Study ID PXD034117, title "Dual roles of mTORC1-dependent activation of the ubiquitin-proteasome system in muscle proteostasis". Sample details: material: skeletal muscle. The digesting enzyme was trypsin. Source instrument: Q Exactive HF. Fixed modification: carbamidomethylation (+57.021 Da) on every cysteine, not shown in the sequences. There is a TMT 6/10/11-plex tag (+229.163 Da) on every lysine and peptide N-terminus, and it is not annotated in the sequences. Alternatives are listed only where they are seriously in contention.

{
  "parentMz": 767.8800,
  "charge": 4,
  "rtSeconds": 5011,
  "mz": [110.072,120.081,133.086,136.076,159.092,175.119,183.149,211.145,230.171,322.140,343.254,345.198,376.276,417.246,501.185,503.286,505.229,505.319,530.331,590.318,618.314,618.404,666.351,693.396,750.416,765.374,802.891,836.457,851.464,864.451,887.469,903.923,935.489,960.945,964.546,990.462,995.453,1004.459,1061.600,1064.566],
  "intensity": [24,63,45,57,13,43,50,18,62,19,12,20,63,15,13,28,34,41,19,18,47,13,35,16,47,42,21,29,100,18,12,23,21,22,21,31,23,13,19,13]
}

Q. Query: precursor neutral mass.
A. 3067.491 Da, found by subtracting 1.00728 from the m/z and multiplying the difference by 4.

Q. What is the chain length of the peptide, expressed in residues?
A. It contains 25 residues.

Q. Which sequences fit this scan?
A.
  DCIFVAWDRPDSDGGSPITGYLIER (firm, 99%)

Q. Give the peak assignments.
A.
851.464 y_7+
120.081 imm(F)
230.171 intact tag
136.076 imm(Y)
183.149 int. PI-CO
750.416 y_6+
618.314 b_3+
175.119 y_1+
505.229 b_2+
836.457 a_5+
903.923 b_13++
995.453 b_16-H2O++
960.945 b_15++
964.546 y_8+
802.891 b_11++
935.489 b_6+
345.198 b_1+
530.331 y_4+
1061.600 y_9+
322.140 int. TGY
864.451 b_5+
590.318 a_3+
211.145 int. PI
693.396 y_5+
417.246 y_3+
159.092 imm(W)
1004.459 b_16++

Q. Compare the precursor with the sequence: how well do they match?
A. Expected m/z 767.8801; deviation -0.1 ppm.

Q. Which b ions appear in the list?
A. b1, b2, b3, b5, b6, b11, b13, b15 and b16.

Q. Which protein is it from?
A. Titin (Ttn, A2ASS6), residues 20895 to 20919.

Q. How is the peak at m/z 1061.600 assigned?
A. The peak at m/z 1061.600 comes from y_9+, that is, the last 9 residues (PITGYLIER), charge 1+.